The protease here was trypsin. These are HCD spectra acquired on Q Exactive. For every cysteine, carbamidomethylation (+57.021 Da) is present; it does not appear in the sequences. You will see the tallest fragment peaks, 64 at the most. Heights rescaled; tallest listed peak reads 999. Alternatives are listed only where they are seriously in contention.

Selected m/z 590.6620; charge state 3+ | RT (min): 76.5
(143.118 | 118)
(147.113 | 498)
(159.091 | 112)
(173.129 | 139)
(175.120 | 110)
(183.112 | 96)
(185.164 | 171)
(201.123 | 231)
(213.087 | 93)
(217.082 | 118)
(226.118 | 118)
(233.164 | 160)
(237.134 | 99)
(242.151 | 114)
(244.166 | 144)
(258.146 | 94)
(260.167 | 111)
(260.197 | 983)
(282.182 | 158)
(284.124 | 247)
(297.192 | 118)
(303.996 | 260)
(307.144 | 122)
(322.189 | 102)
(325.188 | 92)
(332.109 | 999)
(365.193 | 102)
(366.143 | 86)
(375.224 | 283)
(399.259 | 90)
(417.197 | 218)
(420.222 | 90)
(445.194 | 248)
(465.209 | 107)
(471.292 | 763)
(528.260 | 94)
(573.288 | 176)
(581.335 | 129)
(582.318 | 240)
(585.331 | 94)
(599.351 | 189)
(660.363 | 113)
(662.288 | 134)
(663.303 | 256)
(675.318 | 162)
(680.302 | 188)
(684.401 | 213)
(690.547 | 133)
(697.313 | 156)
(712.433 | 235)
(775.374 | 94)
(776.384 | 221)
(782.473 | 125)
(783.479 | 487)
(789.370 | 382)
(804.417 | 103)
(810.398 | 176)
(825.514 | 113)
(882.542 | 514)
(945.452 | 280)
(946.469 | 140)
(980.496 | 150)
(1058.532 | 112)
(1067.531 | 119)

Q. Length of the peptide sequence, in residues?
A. 16 amino acid residues.

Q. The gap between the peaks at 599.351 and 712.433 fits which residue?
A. The distance between the peaks is 113.082, which fits the residue mass of leucine or isoleucine (L/I), 113.084.

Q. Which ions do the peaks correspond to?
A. y1 +K at 147.113, y5 at 471.292, y6 +Q at 599.351, y7 +I at 712.433, y8 +L at 825.514, y9 +G at 882.542, b2 +VH at 237.134, b3 +Q at 365.193, b4 +Y at 528.260, b5 +F at 675.318, b6 +N at 789.370, b8 +VG at 945.452, b9 +L at 1058.532, y6-NH3 at 582.318, internal PGA at 226.118, internal PGAV at 325.188

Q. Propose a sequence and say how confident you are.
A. VHQYFNVGLIQPGAVK (confidence 99%)

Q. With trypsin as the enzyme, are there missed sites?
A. No, none.